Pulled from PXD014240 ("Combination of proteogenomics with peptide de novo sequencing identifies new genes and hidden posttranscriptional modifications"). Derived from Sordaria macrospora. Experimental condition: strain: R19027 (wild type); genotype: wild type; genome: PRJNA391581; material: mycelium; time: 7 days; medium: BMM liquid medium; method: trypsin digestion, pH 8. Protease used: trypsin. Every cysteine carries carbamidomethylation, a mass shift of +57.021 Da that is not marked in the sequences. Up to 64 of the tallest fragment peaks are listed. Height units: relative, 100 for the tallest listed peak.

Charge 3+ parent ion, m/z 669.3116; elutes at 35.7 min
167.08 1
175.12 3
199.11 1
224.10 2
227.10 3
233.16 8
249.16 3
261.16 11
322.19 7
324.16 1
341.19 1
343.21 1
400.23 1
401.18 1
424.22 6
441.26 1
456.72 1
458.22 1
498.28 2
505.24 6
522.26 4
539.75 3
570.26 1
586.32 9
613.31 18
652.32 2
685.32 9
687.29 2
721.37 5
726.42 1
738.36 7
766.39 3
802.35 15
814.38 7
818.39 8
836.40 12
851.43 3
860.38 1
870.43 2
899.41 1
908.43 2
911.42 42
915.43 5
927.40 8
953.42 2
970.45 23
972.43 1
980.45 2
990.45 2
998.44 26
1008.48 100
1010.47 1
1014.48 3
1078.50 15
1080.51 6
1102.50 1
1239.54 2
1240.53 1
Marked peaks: y1 = 175.12 | y2 = 322.19 | y4 = 522.26 | y5 = 685.32 | y6 = 814.38 | y7 = 911.42 | y8 = 1008.48 | y10 = 1239.54 | b4 = 441.26 | b5 = 498.28 | b6 = 613.31 | b9 = 927.40 | b10 = 998.44 | y4-NH3 = 505.24 | y8-H2O = 990.45 | b7-H2O = 652.32 | a10 = 970.45 | int. PE-CO = 199.11 | int. PE = 227.10 | int. PPE = 324.16 | int. PPEYAE = 687.29
Putative peptide: RVANGDGPCAPPEYAEFR
P(correct): 0.99
PTMs: only the fixed ones
Error: +0.9 ppm
Matched intensity: 64%
Cleavages seen: 12 of 17
From protein: Protein phosphatase 2C homolog 2 (SMACR_06516, A0A8S8ZGC1)
Protein's organism: Sordaria macrospora
Precursor neutral mass: 2004.913 Da